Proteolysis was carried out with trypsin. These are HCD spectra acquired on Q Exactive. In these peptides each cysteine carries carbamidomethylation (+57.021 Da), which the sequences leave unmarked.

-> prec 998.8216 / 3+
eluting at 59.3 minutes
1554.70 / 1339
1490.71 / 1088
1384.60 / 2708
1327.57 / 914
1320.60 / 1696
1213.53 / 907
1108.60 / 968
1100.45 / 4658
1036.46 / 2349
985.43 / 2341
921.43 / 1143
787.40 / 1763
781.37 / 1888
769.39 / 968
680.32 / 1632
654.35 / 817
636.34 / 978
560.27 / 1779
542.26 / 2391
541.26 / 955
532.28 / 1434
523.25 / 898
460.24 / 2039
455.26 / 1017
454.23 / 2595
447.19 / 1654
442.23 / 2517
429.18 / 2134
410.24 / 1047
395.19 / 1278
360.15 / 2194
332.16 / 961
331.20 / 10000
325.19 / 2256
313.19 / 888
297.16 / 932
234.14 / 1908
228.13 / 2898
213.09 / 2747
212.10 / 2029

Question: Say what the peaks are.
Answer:
mz,ion
234.14,y2
331.20,y3
460.24,y4
680.32,y6
781.37,y7
985.43,y9
1100.45,y10
1213.53,y11
1327.57,y12
1384.60,y13
1554.70,y15
228.13,b2
325.19,b3
787.40,b7
313.19,y3-H2O
442.23,y4-H2O
921.43,y9-CH4SO
1036.46,y10-CH4SO
1320.60,y13-CH4SO
1490.71,y15-CH4SO
769.39,b7-H2O
212.10,internal-PN
213.09,internal-PD
360.15,internal-PDF
447.19,internal-PDFS
454.23,internal-PNLE
541.26,internal-PNLES
560.27,internal-PDFSL
654.35,internal-PNLESL

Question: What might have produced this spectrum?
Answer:
1) NLPDFSLPNLESLGLGNIDGM[+15.9949]TGYEPSK, 99%

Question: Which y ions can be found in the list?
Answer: y2, y3, y4, y6, y7, y9, y10, y11, y12, y13 and y15.

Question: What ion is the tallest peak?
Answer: Identity of m/z 331.20: y3 - the last 3 residues (PSK), charge 1+.

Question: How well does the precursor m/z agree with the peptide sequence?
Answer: With a calculated m/z of 998.8182, the error comes to +3.4 ppm.